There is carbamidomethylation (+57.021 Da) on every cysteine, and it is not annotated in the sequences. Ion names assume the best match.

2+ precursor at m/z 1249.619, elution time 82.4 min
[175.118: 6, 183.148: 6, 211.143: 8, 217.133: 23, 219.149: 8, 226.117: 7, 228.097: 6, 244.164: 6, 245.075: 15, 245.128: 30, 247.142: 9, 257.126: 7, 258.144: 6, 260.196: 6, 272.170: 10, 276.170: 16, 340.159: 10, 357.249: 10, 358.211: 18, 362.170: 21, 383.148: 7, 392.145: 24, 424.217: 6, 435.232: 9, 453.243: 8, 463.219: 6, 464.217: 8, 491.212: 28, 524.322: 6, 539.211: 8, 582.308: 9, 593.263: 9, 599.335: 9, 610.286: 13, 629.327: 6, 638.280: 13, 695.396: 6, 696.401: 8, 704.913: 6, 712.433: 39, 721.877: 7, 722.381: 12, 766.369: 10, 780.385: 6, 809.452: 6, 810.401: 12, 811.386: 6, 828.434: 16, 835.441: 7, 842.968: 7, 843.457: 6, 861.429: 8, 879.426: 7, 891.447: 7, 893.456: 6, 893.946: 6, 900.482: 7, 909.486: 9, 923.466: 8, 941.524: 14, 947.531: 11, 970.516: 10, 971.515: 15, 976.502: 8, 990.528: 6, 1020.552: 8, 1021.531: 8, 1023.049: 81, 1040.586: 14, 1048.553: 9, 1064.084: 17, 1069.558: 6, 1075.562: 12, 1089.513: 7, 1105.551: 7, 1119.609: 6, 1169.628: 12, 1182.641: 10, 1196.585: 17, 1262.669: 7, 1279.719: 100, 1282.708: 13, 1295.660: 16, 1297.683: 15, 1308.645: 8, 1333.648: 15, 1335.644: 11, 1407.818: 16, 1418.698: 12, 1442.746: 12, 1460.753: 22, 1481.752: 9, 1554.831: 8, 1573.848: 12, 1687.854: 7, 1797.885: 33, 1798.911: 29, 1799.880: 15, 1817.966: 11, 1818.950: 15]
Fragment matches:
mz,ion
175.12,y1
272.17,y2
435.23,y3
582.31,y4
923.47,y7
1196.59,y9
1295.66,y10
1481.75,y12
1797.89,y16
1075.56,y19-NH3++
Likeliest peptide: SDEQLKSGTASVVCLLNNFYPR (90%)
PTMs: only the fixed ones; Monoisotopic mass: 2497.2271 Da; Bonds covered: 9 of 21; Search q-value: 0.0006; Measured neutral mass: 2497.223 Da; Termini: one end was not made by the enzyme

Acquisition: Sample species: Homo sapiens. Conditions of this sample: material: saliva. The protease here was trypsin. The instrument in this experiment was Q Exactive; ions were fragmented by HCD.